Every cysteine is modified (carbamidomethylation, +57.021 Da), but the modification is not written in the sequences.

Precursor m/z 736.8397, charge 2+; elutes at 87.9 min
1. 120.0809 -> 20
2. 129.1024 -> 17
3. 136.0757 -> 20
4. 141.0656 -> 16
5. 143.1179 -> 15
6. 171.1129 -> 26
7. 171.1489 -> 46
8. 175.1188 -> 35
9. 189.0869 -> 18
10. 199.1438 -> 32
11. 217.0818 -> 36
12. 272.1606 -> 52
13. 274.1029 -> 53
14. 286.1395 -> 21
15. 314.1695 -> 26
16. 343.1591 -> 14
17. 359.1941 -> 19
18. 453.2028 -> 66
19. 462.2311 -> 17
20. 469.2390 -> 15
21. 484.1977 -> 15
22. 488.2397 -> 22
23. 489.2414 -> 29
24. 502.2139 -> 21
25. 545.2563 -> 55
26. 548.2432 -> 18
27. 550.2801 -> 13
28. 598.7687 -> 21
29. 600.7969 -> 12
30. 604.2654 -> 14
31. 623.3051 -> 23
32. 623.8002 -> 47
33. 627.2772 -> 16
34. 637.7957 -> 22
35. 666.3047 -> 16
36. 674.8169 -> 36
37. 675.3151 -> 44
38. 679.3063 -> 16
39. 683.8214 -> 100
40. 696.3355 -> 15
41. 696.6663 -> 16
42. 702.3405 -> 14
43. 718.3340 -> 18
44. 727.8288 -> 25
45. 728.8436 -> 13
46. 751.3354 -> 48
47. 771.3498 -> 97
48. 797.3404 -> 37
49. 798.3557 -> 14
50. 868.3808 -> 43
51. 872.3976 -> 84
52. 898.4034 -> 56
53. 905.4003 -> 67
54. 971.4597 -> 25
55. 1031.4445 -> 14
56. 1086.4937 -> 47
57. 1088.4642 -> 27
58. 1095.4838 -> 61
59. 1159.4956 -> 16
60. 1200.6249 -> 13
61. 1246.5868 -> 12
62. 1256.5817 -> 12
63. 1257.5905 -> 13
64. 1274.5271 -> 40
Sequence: SEGLDVTPEPEDGK 99%
Modified residues: none
Precursor error: -2.0 ppm
Matched intensity: 26%
Bond coverage: 7 of 13
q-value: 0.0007
Precursor neutral mass: 1471.665 Da
Order not fixed by the main ion series: S1-E2, P8-E9, P10-K14
Peaks accounted for: 545.2563 is y(5), 771.3498 is y(7), 872.3976 is y(8), 971.4597 is y(9), 1086.4937 is y(10), 217.0818 is b(2), 274.1029 is b(3), 502.2139 is b(5), 129.1024 is y(1)-H2O, 189.0869 is a(2), 727.8288 is precursor-H2O^2+, 286.1395 is GLD internal

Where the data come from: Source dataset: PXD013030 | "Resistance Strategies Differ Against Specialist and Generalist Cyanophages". Recorded for this sample: organism: Synechococcus; treatment: uninfected. The protease used was trypsin. For these measurements the instrument was Q Exactive and fragmentation was done by HCD.